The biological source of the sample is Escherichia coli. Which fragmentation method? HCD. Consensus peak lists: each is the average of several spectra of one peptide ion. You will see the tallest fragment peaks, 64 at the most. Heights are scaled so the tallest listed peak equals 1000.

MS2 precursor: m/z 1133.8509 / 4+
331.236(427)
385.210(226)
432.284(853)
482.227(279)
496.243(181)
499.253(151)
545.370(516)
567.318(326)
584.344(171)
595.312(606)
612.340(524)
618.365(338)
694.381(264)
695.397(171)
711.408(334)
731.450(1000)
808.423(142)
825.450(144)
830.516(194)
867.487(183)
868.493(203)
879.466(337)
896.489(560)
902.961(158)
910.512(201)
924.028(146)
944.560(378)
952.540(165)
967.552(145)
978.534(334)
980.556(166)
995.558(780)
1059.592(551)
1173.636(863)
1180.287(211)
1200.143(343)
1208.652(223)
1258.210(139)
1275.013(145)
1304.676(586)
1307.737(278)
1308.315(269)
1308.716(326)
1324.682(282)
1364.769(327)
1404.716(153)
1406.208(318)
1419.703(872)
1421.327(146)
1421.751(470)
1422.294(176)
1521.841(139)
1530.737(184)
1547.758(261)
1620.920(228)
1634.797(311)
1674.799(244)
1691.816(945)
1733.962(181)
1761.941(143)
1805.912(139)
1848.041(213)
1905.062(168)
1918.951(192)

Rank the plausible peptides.
VGVENLVNAVPQLKDIANVKGEQVVNIGSQDMNDNVWLTLAK, almost certain

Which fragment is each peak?
331.236 → y3
385.210 → b4
432.284 → y4
482.227 → b5-17
499.253 → b5
545.370 → y5
584.344 → a6
595.312 → b6-17
612.340 → b6
694.381 → b7-17
695.397 → b7-17+i
711.408 → b7
731.450 → y6
808.423 → b8-17
825.450 → b8
830.516 → y7
868.493 → a9
879.466 → b9-17
896.489 → b9
902.961 → y16(2+)
944.560 → y8
967.552 → a10
978.534 → b10-17
995.558 → b10
1059.592 → y9
1173.636 → y10
1258.210 → b24(2+)
1304.676 → y11
1307.737 → b25(2+)
1364.769 → b26(2+)
1419.703 → y12
1530.737 → y13-17
1547.758 → y13
1634.797 → y14
1674.799 → y15-17
1691.816 → y15
1918.951 → y17